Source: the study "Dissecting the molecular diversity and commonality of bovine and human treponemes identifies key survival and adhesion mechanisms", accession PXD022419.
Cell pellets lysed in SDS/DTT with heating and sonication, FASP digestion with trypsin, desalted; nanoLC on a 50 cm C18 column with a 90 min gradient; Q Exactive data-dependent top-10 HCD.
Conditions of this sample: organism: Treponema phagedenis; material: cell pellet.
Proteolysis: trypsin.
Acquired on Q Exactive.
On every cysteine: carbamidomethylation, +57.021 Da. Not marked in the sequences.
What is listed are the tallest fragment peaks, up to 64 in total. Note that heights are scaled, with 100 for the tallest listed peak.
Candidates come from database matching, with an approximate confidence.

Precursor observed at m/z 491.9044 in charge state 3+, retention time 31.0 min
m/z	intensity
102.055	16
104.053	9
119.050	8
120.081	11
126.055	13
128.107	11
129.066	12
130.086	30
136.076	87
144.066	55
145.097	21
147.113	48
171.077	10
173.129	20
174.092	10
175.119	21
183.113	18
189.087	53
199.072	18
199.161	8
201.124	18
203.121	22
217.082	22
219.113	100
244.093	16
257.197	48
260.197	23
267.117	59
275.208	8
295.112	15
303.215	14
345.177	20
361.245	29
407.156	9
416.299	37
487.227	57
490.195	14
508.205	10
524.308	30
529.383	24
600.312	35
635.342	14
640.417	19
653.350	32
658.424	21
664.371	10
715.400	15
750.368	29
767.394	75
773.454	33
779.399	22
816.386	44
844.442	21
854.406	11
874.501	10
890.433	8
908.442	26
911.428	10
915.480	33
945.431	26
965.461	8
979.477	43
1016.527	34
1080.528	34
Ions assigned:
- y1 +K, 147.113
- y2 +K, 275.208
- y5 +EM[Oxidation]L, 664.371
- y6 +D, 779.399
- y7 +E, 908.442
- y8 +A, 979.477
- y9 +T, 1080.528
- b2 +YM, 295.112
- y1-NH3, 130.086
- y2-H2O, 257.197
- y6-CH4SO, 715.400
- y7-CH4SO, 844.442
- y7-H2O, 890.433
- y8-CH4SO, 915.480
- y9-CH4SO, 1016.527
- a2, 267.117
- imm. E, 102.055
- imm. M, 104.053
- imm. Y, 136.076
Interpretation: YMVTAEDEM[Oxidation]LKK
Reliability: very strong
Modified residues: oxidation on M9 | Error: +1.5 ppm | Observed mass: 1472.691 Da
Probably mixed in: NRSELTDEIIKR [z=3] - y1 175.119, y2 303.215, y3 416.299, b4 487.227, y4 529.383, b5 600.312, y5 658.424, y6 773.454, b7 816.386, y7 874.501, b8 945.431